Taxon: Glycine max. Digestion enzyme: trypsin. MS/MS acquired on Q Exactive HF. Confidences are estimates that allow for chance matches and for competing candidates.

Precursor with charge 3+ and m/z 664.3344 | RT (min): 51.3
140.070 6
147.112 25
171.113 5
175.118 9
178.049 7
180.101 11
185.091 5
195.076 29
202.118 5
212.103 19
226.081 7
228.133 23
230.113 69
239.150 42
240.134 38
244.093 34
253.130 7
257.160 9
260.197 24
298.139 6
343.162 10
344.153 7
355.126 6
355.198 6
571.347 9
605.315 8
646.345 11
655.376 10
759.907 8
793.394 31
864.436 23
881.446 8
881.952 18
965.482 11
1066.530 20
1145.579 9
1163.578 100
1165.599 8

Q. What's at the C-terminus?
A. Lysine (K)

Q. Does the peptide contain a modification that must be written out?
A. No modifications to list.

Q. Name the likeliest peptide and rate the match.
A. TQNEVQKPTTASTSEEIK
Match confidence: near certain

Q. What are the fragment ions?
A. 147.112 is y1+, 202.118 is a2+, 212.103 is b2-H2O+, 226.081 is int NE-H2O, 228.133 is int VQ, 230.113 is b2+, 244.093 is int NE, 257.160 is int QK, 260.197 is y2+, 343.162 is int NEV, 344.153 is b3+, 605.315 is y5+, 646.345 is y12++, 759.907 is y14++, 793.394 is y7+, 864.436 is y8+, 881.446 is y16++, 965.482 is y9+, 1066.530 is y10+, 1145.579 is y11-H2O+, 1163.578 is y11+